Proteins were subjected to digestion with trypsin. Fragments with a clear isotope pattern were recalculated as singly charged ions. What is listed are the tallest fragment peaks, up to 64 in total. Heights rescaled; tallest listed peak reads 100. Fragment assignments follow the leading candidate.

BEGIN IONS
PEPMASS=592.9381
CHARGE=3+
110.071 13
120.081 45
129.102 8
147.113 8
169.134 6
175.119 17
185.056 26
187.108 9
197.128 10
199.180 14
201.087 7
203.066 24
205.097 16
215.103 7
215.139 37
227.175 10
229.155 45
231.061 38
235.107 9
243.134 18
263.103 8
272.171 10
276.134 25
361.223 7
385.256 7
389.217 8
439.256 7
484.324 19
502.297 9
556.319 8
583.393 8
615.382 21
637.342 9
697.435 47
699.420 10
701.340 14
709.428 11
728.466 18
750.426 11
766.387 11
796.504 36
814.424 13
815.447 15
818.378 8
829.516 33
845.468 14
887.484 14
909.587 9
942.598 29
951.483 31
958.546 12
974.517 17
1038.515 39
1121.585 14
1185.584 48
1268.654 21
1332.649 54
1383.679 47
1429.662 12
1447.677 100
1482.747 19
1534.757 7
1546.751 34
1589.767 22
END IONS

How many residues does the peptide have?
14 residues long.

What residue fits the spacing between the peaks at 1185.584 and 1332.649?
With a residue mass of 147.068, phenylalanine (F) matches the gap of 147.065.

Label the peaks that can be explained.
175.119 y1, 701.340 y5, 814.424 y6, 951.483 y7, 1038.515 y8, 1185.584 y9, 1332.649 y10, 1447.677 y11, 1546.751 y12, 231.061 b2, 637.342 y5-CH4SO, 750.426 y6-CH4SO, 887.484 y7-CH4SO, 974.517 y8-CH4SO, 1121.585 y9-CH4SO, 1268.654 y10-CH4SO, 1383.679 y11-CH4SO, 1429.662 y11-H2O, 1482.747 y12-CH4SO, 203.066 a2, 110.071 Imm-H, 120.081 Imm-F

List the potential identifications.
DDVDFFSHLEM[+15.9949]HLR (99%)

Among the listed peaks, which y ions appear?
y1, y5, y6, y7, y8, y9, y10, y11 and y12.